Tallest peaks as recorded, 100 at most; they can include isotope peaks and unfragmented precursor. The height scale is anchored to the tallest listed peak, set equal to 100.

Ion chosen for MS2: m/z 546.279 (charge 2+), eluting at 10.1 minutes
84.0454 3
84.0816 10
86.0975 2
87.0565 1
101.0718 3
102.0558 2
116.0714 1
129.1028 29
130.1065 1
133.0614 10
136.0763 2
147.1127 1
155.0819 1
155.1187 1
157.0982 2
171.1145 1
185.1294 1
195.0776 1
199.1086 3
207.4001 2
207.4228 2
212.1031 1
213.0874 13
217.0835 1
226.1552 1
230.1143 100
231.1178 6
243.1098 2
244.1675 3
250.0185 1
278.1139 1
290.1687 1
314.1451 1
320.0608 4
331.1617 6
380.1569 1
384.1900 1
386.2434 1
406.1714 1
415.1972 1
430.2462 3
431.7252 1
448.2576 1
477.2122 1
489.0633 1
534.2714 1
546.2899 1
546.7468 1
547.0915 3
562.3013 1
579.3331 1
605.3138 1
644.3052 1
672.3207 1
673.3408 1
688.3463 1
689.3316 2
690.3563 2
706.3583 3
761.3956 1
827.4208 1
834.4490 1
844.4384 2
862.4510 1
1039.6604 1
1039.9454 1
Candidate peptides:
* GVKYNQATPN - 99%
Modified residues: none | Monoisotopic mass: 1090.5407 Da | Explained intensity: 83% | Neutral mass: 1090.543 Da | Peptide ends: one end was not made by the enzyme
Fragment assignments: 84.0454 (Q-NH3 immonium); 84.0816 (K-NH3 immonium); 87.0565 (N immonium); 101.0718 (Q immonium); 129.1028 (a2); 130.1065 (a2 M+1); 133.0614 (y1); 136.0763 (Y immonium); 157.0982 (b2); 171.1145 (int(TP-CO)); 199.1086 (int(TP)); 212.1031 (y2-H2O); 213.0874 (y2-NH3); 230.1143 (y2); 231.1178 (y2 M+1); 243.1098 (int(NQ)); 278.1139 (int(YN)); 314.1451 (int(NQA)); 331.1617 (y3); 384.1900 (y4-H2O); 406.1714 (int(YNQ)); 415.1972 (int(NQAT)); 430.2462 (b4-H2O); 431.7252 (b8^2); 448.2576 (b4); 477.2122 (int(YNQA)); 534.2714 (int(KYNQ)); 562.3013 (b5); 644.3052 (y6); 673.3408 (b6-NH3); 690.3563 (b6); 761.3956 (b7); 834.4490 (a8); 844.4384 (b8-H2O); 862.4510 (b8)

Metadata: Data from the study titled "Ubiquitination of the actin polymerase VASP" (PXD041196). Species of origin: Homo sapiens. Sample conditions: strain: HEK293; material: immunoprecipitated Myc-VASP gel band; genotype: overexpression of Myc-tagged human VASP; treatment: MG-132; dose: 10 µM; time: 1 h; extract: Myc immunoprecipitation. Enzyme: trypsin. For these measurements the instrument was Q Exactive HF and fragmentation was done by HCD.